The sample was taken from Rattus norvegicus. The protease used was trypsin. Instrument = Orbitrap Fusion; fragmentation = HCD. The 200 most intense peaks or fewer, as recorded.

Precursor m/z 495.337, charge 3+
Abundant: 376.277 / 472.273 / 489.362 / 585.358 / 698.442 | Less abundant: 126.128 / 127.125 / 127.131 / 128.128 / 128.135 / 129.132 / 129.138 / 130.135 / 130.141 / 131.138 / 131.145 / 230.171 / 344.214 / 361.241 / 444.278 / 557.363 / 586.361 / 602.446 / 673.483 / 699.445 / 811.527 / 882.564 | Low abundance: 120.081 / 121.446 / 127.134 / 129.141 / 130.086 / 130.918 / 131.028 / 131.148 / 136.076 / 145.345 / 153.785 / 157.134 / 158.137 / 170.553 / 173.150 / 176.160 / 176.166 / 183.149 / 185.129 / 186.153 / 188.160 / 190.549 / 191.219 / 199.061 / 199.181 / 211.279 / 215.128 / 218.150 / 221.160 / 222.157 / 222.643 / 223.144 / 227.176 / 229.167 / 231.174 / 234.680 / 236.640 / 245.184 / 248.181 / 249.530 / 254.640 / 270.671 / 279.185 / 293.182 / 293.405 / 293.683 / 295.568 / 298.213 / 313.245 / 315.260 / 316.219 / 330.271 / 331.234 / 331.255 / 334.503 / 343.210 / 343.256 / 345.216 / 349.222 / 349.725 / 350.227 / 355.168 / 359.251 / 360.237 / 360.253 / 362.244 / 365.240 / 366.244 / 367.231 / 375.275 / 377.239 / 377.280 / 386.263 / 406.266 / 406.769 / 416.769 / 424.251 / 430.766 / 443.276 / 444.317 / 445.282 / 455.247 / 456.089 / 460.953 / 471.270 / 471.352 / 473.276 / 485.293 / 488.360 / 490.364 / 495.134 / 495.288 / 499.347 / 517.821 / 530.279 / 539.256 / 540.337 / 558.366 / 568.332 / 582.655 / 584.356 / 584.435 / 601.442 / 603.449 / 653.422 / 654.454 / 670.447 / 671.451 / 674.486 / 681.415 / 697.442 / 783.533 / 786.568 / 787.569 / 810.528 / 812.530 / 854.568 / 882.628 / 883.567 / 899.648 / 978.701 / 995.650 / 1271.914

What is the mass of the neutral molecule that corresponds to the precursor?
First m/z − 1.00728, then × 3: 1482.989 Da.

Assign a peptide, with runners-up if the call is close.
{"(tmt)-NQLLLALLK(tmt)": "99%"}

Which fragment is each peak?
m/z 376.277: y1
m/z 489.362: y2
m/z 245.184: y2^2
m/z 602.446: y3
m/z 673.483: y4
m/z 786.568: y5
m/z 899.648: y6
m/z 344.214: b1
m/z 472.273: b2
m/z 585.358: b3
m/z 698.442: b4
m/z 811.527: b5
m/z 882.564: b6
m/z 995.650: b7
m/z 359.251: y1-NH3
m/z 471.352: y2-H2O
m/z 584.435: y3-H2O
m/z 882.628: y6-NH3
m/z 455.247: b2-NH3
m/z 568.332: b3-NH3
m/z 681.415: b4-NH3
m/z 316.219: a1
m/z 444.278: a2
m/z 557.363: a3
m/z 670.447: a4
m/z 783.533: a5
m/z 854.568: a6
m/z 157.134: int(LA-CO)
m/z 185.129: int(LA)
m/z 199.181: int(LL-CO)
m/z 227.176: int(LL)
m/z 298.213: int(LLA)
m/z 230.171: intact tag
m/z 126.128: reporter
m/z 127.125: reporter
m/z 127.131: reporter
m/z 127.134: reporter
m/z 128.128: reporter
m/z 128.135: reporter
m/z 129.132: reporter
m/z 129.138: reporter
m/z 129.141: reporter
m/z 130.135: reporter
m/z 130.141: reporter
m/z 131.138: reporter
m/z 131.145: reporter
m/z 131.148: reporter
m/z 158.137: int(LA-CO)+i
m/z 231.174: intact tag+i
m/z 345.216: b1+i
m/z 360.253: y1-NH3+i
m/z 377.280: y1+i
m/z 445.282: a2+i
m/z 473.276: b2+i
m/z 490.364: y2+i
m/z 558.366: a3+i
m/z 586.361: b3+i
m/z 603.449: y3+i
m/z 671.451: a4+i
m/z 674.486: y4+i
m/z 699.445: b4+i
m/z 787.569: y5+i
m/z 812.530: b5+i
m/z 883.567: b6+i